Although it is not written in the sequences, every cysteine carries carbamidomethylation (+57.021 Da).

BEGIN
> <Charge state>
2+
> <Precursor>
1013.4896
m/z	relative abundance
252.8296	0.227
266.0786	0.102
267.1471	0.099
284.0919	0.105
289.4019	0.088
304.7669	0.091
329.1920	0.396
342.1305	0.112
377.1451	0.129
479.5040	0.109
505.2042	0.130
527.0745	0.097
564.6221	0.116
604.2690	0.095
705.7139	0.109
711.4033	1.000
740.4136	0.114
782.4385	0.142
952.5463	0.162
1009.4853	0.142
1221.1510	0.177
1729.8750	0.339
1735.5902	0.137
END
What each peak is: 329.19: y(3), 377.15: b(3), 505.20: b(4), 604.27: b(5), 1009.49: y(9)
Shortlist:
1. (+43.01)-DFAQVLATQMALYSDPGR: long shot
Neutral mass: 2024.965 Da

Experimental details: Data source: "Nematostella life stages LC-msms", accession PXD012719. Taxonomy: Nematostella vectensis. Digestion: trypsin. The peptides were measured on Q Exactive. Multiply charged fragments may be listed at their singly charged m/z, since the data were charge-deconvoluted.